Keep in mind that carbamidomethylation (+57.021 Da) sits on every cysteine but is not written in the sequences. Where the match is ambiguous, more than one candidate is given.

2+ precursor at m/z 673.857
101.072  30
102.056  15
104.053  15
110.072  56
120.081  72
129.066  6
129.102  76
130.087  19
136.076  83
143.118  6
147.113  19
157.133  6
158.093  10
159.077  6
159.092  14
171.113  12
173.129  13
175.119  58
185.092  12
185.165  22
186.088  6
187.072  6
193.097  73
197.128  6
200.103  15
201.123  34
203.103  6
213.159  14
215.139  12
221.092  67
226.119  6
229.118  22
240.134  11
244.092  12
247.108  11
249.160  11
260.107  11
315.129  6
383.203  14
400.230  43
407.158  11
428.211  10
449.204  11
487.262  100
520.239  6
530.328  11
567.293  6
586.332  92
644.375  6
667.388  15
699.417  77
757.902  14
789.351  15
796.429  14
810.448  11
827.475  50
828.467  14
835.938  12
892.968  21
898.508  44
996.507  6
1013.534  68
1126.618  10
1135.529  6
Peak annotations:
175.119 y1
400.230 y4
487.262 y5
586.332 y6
699.417 y7
827.475 y8
898.508 y9
1013.534 y10
1126.618 y11
221.092 b2
449.204 b4
520.239 b5
158.093 y1-NH3
383.203 y4-NH3
810.448 y8-NH3
996.507 y10-NH3
193.097 a2
129.066 internal GA
159.077 internal DA-CO
185.092 internal SP
185.165 internal LV-CO
187.072 internal DA
200.103 internal AQ
201.123 internal LD-CO
213.159 internal LV
226.119 internal PGA
229.118 internal LD
315.129 internal DAQ
428.211 internal LDAQ
101.072 immonium Q
136.076 immonium Y
Candidate: GYLDAQLVSPGAR
Est. probability: 99%
Mods: none; Theoretical neutral mass: 1345.6990 Da; Explained intensity: 65%; Backbone bonds with an ion: 9 of 12; Organism: Myxococcus xanthus; Order taken from the database: G1-Y2, P10-A12

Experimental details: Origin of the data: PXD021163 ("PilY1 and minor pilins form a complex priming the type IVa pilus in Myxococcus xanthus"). Sample source (organism): Myxococcus xanthus DK 1622. Experimental condition: strain: DK1622 derivative. Protease: trypsin. Note that the instrument was Q Exactive.